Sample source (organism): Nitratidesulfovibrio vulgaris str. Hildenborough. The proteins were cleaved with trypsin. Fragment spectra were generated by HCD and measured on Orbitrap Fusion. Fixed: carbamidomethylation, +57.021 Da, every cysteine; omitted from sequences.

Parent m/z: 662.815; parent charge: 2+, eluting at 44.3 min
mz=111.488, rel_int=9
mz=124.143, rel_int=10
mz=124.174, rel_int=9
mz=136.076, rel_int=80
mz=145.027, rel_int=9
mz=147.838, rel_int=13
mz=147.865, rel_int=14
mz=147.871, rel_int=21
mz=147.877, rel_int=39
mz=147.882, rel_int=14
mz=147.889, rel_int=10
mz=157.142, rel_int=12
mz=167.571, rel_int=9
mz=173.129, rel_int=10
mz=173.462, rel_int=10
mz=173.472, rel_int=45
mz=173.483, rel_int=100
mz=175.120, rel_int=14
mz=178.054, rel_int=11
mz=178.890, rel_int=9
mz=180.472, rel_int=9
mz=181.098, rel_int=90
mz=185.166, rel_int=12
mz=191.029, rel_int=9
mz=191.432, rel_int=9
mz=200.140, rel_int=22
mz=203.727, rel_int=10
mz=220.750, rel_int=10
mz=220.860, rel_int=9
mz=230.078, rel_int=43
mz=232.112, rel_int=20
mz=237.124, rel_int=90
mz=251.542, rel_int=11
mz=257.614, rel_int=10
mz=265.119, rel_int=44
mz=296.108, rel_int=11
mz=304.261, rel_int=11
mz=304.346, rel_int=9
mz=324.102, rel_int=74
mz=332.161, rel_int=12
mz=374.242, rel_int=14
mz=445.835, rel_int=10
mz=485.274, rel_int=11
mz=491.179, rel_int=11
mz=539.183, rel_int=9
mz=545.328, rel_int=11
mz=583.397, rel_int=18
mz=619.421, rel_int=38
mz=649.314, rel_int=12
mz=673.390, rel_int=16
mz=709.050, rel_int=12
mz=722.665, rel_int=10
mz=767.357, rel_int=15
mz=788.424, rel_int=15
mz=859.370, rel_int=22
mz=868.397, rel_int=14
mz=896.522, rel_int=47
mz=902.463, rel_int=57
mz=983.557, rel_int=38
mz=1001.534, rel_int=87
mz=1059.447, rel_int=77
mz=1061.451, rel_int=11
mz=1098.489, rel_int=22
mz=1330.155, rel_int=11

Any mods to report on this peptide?
No, none.

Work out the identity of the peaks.
y3+ +NLK at 374.242 | y6+ +AVE at 673.390 | y7+ +D at 788.424 | y8+ +N at 902.463 | y9+ +V at 1001.534 | b2+ +YC at 324.102 | y4-H2O+ at 485.274 | a2+ at 296.108 | imm. Y at 136.076

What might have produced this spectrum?
YCVNDAVENLK
How sure: 99%
Lower-ranked matches: nothing close

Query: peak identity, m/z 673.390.
It is y6+ at m/z 673.390: the last 6 residues (AVENLK), charge 1+.

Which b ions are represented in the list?
b2.